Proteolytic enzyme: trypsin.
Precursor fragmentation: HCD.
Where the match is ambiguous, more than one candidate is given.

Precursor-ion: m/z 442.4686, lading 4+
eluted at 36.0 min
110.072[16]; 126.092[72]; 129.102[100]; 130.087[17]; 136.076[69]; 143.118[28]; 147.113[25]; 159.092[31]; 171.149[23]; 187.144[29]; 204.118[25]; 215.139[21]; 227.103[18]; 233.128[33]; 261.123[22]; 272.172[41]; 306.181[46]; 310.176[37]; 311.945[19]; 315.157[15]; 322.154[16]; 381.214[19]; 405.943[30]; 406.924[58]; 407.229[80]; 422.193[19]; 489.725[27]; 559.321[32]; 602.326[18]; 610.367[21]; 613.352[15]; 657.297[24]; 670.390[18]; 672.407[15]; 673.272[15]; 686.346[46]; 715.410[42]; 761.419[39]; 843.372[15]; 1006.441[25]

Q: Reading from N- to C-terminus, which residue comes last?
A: K = lysine.

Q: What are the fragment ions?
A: 147.113 y(1)+ +K | 310.176 y(2)+ +Y | 407.229 y(3)+ +P | 204.118 y(3)++ | 761.419 y(6)+ +PEK | 381.214 y(6)++ | 657.297 b(5)+ | 843.372 b(6)+ +W | 422.193 b(6)++ | 1006.441 b(7)+ +Y | 129.102 y(1)-H2O+ | 130.087 y(1)-NH3+ | 143.118 a(1)+ | 306.181 a(2)+ | 227.103 int PE | 233.128 int YP-CO | 261.123 int YP | 110.072 Imm-H | 136.076 Imm-Y | 159.092 Imm-W

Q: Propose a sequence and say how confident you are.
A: [+42.0106]-KYEGHWYPEKPYK
Assignment confidence: 99%

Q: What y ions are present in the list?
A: y1, y2, y3 and y6.

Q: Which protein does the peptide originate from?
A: Protein Tob1 (TOB1, P50616), residues 39 to 51.

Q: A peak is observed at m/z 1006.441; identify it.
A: The identity of the m/z 1006.441 peak is b(7)+: the first 7 residues (KYEGHWY), charge 1+.

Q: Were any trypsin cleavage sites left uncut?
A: Uncut after K1; total 1.